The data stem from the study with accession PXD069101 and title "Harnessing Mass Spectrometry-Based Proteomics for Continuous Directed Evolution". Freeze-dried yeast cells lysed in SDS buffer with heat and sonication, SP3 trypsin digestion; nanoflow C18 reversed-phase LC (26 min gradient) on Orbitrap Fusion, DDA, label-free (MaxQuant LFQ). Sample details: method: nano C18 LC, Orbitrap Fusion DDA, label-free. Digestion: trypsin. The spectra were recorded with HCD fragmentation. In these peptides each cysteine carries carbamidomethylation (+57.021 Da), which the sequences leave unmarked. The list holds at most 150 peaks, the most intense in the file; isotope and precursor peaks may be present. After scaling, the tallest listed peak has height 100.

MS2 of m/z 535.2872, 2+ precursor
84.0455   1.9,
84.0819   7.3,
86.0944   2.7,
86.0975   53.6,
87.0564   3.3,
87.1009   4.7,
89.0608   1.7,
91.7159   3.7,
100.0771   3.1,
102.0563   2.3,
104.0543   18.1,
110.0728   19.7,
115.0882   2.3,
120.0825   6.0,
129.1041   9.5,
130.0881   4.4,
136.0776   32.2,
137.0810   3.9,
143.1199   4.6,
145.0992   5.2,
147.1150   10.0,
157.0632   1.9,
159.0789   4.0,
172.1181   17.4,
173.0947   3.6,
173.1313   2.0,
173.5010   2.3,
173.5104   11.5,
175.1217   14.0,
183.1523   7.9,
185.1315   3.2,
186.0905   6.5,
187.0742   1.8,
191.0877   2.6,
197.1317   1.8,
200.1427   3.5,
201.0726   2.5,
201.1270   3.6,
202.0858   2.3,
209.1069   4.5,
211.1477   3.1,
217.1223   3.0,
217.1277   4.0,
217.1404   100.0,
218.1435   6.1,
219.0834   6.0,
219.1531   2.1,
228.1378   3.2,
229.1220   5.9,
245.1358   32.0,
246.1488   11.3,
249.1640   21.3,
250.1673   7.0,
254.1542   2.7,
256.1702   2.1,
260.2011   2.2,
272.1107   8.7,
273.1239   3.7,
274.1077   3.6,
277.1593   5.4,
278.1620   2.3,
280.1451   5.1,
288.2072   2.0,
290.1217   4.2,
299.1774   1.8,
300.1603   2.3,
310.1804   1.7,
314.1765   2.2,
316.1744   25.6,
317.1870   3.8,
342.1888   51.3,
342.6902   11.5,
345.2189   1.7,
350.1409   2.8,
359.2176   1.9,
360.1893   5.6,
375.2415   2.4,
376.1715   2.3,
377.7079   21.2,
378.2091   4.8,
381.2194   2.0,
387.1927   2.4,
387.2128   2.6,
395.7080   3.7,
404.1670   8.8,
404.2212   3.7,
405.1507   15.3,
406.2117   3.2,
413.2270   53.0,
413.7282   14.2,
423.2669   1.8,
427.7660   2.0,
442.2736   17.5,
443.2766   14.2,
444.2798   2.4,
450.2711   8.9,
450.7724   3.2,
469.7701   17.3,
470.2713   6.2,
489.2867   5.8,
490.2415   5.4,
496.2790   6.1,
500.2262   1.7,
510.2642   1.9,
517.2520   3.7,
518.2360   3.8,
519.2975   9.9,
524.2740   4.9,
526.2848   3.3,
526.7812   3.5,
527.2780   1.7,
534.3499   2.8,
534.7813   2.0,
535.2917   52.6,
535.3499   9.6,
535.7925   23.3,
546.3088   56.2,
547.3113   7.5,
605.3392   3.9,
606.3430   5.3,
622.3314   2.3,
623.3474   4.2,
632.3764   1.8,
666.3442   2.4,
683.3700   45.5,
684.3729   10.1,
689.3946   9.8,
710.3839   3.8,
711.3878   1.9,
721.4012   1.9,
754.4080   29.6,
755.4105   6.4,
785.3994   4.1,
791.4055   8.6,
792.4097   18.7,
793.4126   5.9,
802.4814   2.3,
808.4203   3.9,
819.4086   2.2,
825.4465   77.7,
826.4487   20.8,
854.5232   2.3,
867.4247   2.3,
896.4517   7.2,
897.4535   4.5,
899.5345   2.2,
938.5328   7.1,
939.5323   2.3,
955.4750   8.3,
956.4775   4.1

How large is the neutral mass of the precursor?
1068.560 Da, calculated as (m/z − 1.00728) × 2.

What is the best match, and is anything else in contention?
MIAAHGNSLR
Estimated confidence: 0.99

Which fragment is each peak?
86.0975,imm(L/I)
87.0564,imm(N)
87.1009,imm(L/I) iso1
104.0543,imm(M)
110.0728,imm(H)
173.1313,int(SL-CO)
175.1217,y1
185.1315,int(IA)
201.1270,int(SL)
202.0858,int(NS)
209.1069,int(AH)
217.1404,a2
218.1435,a2 iso1
245.1358,b2
256.1702,int(IAA)
280.1451,int(AAH)
288.2072,y2
316.1744,b3
342.1888,y6(2+)
342.6902,y6(2+) iso1
359.2176,a4
375.2415,y3
377.7079,y7(2+)
378.2091,y7(2+) iso1
387.2128,b4
404.2212,y8-H2O(2+)
413.2270,y8(2+)
413.7282,y8(2+) iso1
469.7701,y9(2+)
470.2713,y9(2+) iso1
489.2867,y4
496.2790,a5
524.2740,b5
526.2848,prec-H2O(2+)
526.7812,prec-NH3(2+)
527.2780,prec-NH3(2+) iso1
535.2917,prec(2+)
535.7925,prec(2+) iso1
546.3088,y5
547.3113,y5 iso1
666.3442,y6-NH3
683.3700,y6
684.3729,y6 iso1
754.4080,y7
755.4105,y7 iso1
808.4203,y8-NH3
825.4465,y8
826.4487,y8 iso1
938.5328,y9
939.5323,y9 iso1

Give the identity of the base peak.
The peak at m/z 217.1404 comes from a2, that is, the first 2 residues (MI), charge 1+, minus CO.

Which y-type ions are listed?
y1, y2, y3, y4, y5, y6, y7, y8 and y9.

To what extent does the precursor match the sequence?
The m/z calculates to 535.2822, so the error is +9.3 ppm.

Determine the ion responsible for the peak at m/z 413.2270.
The ion observed at m/z 413.2270 is y8(2+). It represents the last 8 residues (AAHGNSLR), charge 2+.